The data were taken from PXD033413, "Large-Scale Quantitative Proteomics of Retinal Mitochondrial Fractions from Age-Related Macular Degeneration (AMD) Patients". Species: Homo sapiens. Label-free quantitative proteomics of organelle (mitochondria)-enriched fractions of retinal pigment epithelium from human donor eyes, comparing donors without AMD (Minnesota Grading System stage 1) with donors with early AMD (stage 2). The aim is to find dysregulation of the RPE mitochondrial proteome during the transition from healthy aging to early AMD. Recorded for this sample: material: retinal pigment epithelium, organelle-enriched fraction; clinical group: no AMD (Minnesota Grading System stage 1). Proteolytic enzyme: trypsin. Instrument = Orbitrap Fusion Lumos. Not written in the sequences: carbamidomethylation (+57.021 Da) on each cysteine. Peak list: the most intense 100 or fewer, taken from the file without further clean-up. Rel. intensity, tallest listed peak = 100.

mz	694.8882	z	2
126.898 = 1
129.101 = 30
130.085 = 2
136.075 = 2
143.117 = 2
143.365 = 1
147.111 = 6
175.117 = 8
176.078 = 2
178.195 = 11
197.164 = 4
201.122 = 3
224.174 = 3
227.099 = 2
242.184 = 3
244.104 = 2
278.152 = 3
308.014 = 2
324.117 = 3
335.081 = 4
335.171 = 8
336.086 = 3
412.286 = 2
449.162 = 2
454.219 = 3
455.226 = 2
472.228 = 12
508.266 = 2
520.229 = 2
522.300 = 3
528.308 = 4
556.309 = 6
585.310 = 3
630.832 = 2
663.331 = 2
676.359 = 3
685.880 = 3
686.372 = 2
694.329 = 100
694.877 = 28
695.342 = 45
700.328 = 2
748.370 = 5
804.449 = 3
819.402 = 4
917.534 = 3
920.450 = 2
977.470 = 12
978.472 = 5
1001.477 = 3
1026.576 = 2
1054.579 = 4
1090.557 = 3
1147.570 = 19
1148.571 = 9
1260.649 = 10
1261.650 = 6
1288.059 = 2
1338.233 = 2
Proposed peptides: {"KLGLGTAYIHGMK": "99%"}
Mods: none | Monoisotopic mass: 1387.7646 Da | Error: -2.0 ppm | Explained intensity: 48% | Cleavages seen: 12 of 12 | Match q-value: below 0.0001 | Observed mass: 1387.762 Da
Annotated peaks: 147.11 y1 | 278.15 y2 | 335.17 y3 | 472.23 y4 | 585.31 y5 | 748.37 y6 | 819.40 y7 | 920.45 y8 | 977.47 y9 | 1090.56 y10 | 1147.57 y11 | 1260.65 y12 | 630.83 y12 2+ | 242.18 b2 | 412.29 b4 | 804.45 b8 | 917.53 b9 | 1054.58 b10 | 556.31 b11 2+ | 129.10 y1-H2O | 130.09 y1-NH3 | 454.22 y4-H2O | 224.17 b2-H2O | 685.88 parent-H2O 2+ | 686.37 parent-NH3 2+ | 694.88 parent 2+ | 136.08 Y immonium | 455.23 y4-H2O isotope | 978.47 y9 isotope | 1148.57 y11 isotope | 1261.65 y12 isotope